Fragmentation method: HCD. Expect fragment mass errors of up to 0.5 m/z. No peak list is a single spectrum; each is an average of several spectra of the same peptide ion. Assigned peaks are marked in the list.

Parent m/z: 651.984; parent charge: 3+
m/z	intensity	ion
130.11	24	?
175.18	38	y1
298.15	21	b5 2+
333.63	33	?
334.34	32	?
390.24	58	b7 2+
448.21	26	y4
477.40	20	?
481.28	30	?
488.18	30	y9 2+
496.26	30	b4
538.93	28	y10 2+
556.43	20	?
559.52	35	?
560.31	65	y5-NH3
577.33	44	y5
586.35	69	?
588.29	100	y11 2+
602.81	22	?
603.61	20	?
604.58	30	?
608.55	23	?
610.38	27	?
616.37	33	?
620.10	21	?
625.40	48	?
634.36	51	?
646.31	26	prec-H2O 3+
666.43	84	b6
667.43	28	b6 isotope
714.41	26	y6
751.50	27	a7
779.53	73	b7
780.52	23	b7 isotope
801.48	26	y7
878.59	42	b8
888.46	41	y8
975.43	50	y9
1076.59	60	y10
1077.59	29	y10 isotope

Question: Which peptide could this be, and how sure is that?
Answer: RHSDVALVTSSSHEGSER
Reliability: near certain

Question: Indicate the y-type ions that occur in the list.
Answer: y1, y4, y5, y6, y7, y8, y9, y10 and y11.

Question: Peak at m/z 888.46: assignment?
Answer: Peak at m/z 888.46, assigned y8: the last 8 residues (SSHEGSER), charge 1+.

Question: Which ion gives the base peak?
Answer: m/z: 588.29 | Ion: y11 2+ | Description: the last 11 residues (VTSSSHEGSER), charge 2+